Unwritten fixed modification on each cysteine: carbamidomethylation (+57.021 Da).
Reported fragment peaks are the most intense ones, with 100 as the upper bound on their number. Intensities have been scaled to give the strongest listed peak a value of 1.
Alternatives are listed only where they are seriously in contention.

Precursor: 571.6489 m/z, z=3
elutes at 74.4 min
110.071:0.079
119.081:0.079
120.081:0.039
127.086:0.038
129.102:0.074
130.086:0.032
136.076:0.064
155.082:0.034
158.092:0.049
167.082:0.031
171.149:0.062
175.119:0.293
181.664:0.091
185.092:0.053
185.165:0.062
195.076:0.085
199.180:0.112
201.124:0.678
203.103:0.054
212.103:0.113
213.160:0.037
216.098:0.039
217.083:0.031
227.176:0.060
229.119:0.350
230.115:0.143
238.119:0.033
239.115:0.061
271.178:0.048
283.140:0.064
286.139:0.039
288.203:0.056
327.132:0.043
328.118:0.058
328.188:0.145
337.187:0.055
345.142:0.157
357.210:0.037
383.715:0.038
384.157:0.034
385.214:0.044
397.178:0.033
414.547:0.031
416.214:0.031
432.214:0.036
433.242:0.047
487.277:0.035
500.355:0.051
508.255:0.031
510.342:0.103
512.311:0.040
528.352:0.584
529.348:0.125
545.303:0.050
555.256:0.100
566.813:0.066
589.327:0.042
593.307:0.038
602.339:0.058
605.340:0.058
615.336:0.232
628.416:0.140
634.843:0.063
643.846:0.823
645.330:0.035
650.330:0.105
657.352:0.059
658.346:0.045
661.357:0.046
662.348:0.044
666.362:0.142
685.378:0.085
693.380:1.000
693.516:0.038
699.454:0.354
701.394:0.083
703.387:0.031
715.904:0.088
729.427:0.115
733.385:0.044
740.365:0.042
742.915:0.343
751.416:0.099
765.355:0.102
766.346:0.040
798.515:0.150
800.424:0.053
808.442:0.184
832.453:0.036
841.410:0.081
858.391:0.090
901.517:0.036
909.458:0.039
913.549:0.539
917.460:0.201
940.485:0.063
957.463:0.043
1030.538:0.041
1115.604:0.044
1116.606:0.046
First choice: DLVVGPSTEIISGNRR (very likely)
Mods: none
Monoisotopic mass: 1711.9217 Da
Explained intensity: 38%
Peaks accounted for: 158.092 -> y1-NH3, 175.119 -> y1, 201.124 -> a2, 229.119 -> b2, 286.139 -> internal PST, 328.188 -> b3, 566.813 -> y10++, 615.336 -> y11++, 634.843 -> y12-H2O++, 643.846 -> y12++, 685.378 -> y6-NH3, 693.380 -> y13++, 742.915 -> y14++
Looks chimeric with: TQDVAVLQLR, 2+, precursor 571.83. Ions: 230.115 -> b2, 288.203 -> y2, 345.142 -> b3, 529.348 -> y4, 628.416 -> y5, 699.454 -> y6, 913.549 -> y8

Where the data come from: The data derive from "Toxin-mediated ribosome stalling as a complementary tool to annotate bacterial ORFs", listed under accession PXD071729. The sample is from Mycobacterium tuberculosis H37Rv. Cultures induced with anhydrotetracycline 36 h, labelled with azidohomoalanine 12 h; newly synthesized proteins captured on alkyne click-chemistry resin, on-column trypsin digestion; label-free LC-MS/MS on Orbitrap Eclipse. The sample was digested using trypsin. Spectra were acquired on Orbitrap Eclipse.